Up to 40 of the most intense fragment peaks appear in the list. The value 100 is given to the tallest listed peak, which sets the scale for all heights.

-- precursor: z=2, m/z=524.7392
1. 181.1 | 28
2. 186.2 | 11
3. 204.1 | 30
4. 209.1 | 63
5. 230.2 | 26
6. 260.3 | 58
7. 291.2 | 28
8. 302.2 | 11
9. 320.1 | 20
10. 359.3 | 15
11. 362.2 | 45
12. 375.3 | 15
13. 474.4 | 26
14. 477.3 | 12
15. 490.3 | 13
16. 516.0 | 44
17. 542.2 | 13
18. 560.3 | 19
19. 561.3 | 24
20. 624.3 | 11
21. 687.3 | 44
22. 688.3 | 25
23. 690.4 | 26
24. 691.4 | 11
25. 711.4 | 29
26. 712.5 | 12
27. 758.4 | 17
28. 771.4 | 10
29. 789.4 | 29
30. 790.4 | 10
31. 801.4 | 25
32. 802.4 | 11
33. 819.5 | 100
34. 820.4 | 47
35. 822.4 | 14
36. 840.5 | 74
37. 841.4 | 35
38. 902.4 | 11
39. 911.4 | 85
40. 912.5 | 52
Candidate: HAESFDASGK
Probability correct: 99%
Could also be: n/a
Modifications: none
Calculated mass: 1047.4621 Da
Precursor mass error: +1.6 ppm
Share of listed intensity explained: 58%
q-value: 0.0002
Assigned peaks:
1. 181.1 | 28 (a2)
2. 186.2 | 11 (y2-H2O)
3. 204.1 | 30 (y2)
4. 209.1 | 63 (b2)
5. 230.2 | 26 (?)
6. 260.3 | 58 (?)
7. 291.2 | 28 (y3)
8. 302.2 | 11 (?)
9. 320.1 | 20 (b3-H2O)
10. 359.3 | 15 (?)
11. 362.2 | 45 (y4)
12. 375.3 | 15 (?)
13. 474.4 | 26 (?)
14. 477.3 | 12 (y5)
15. 490.3 | 13 (?)
16. 516.0 | 44 (p-H2O 2+)
17. 542.2 | 13 (?)
18. 560.3 | 19 (?)
19. 561.3 | 24 (?)
20. 624.3 | 11 (y6)
21. 687.3 | 44 (b6)
22. 688.3 | 25 (b6 iso1)
23. 690.4 | 26 (?)
24. 691.4 | 11 (?)
25. 711.4 | 29 (y7)
26. 712.5 | 12 (y7 iso1)
27. 758.4 | 17 (b7)
28. 771.4 | 10 (?)
29. 789.4 | 29 (?)
30. 790.4 | 10 (?)
31. 801.4 | 25 (?)
32. 802.4 | 11 (?)
33. 819.5 | 100 (?)
34. 820.4 | 47 (?)
35. 822.4 | 14 (y8-H2O)
36. 840.5 | 74 (y8)
37. 841.4 | 35 (y8 iso1)
38. 902.4 | 11 (b9)
39. 911.4 | 85 (y9)
40. 912.5 | 52 (y9 iso1)

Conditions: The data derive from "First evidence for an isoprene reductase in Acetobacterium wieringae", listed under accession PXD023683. Experimental condition: organism: enrichment culture (Acetobacterium wieringae and Comamonas sp.); material: cells; medium: H2/bicarbonate minimal medium; treatment: isoprene; time: 10 days. Digestion: trypsin. MS2 spectra: HCD, acquired on Orbitrap Fusion Lumos. The fragment scans are low resolution (about ±0.5 m/z).